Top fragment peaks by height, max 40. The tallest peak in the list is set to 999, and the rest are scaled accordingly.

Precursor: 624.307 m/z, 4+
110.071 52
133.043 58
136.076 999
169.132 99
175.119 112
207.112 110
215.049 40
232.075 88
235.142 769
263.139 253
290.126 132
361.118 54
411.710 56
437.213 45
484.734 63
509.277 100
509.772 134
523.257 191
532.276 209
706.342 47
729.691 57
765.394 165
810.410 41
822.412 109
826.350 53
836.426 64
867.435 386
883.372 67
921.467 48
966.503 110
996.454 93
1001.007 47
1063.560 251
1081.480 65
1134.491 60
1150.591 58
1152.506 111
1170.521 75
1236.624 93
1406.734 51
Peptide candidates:
  VYAC[Carbamidomethyl]EVTHQGLSSPVTK[Glutaryl]SFNR: about even
Observed mass: 2493.199 Da
Peak labels:
110.071 52 H immonium
133.043 58 C(cam) immonium
136.076 999 Y immonium
169.132 99 none
175.119 112 y1
207.112 110 none
215.049 40 none
232.075 88 int AC[Carbamidomethyl]
235.142 769 a2
263.139 253 b2
290.126 132 none
361.118 54 int AC[Carbamidomethyl]E
411.710 56 none
437.213 45 none
484.734 63 none
509.277 100 none
509.772 134 none
523.257 191 none
532.276 209 none
706.342 47 none
729.691 57 none
765.394 165 y5
810.410 41 none
822.412 109 none
826.350 53 none
836.426 64 y14^2
867.435 386 none
883.372 67 none
921.467 48 none
966.503 110 none
996.454 93 none
1001.007 47 y17^2
1063.560 251 none
1081.480 65 none
1134.491 60 none
1150.591 58 none
1152.506 111 none
1170.521 75 none
1236.624 93 y10
1406.734 51 y12

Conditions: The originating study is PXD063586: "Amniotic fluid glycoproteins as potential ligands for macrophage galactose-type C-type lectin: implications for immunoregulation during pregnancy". Sample species: Homo sapiens. Sample conditions: material: amniotic fluid. Enzymatic digestion was performed using trypsin. Acquired on Orbitrap Exploris 480.